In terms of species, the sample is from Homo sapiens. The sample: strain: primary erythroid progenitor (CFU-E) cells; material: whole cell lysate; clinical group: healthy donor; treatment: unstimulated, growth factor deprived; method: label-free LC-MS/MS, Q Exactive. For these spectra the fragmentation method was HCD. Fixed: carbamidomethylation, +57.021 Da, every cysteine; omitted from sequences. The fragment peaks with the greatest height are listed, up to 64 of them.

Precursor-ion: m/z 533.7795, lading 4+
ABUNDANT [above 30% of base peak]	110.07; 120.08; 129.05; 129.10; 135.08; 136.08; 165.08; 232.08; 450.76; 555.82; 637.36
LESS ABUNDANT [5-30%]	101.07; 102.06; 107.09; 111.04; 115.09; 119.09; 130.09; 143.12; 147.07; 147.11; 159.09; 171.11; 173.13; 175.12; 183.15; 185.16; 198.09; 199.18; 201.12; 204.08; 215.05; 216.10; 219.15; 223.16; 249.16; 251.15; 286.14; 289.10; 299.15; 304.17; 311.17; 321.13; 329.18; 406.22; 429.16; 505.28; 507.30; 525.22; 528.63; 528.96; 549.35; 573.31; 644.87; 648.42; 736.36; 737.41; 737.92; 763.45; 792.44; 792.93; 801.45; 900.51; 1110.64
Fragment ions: y1 147.11 | y4 549.35 | y5 648.42 | y6 763.45 | y7 900.51 | y7(2+) 450.76 | y8(2+) 507.30 | y9 1110.64 | y9(2+) 555.82 | y10(2+) 637.36 | y12(2+) 737.41 | y13(2+) 801.45 | y1-H2O 129.10 | y1-NH3 130.09 | y13-H2O(2+) 792.44 | y13-NH3(2+) 792.93 | internal QSI-H2O 311.17 | internal QSI 329.18 | Imm-Q 101.07 | Imm-E 102.06 | Imm-H 110.07 | Imm-F 120.08 | Imm-Y 136.08 | y12(2+) M+1 737.92
Top hit: (ac)-EKACQSIYPLHDVFVRK
Assignment confidence: 0.99
Modifications: acetylation on the N-terminus; Theoretical neutral mass: 2131.0884 Da; Precursor error: +0.2 ppm; Share of listed intensity explained: 47%; Measured neutral mass: 2131.089 Da; Residues the ladder does not order: E1-C4, S6-I7, F14-R16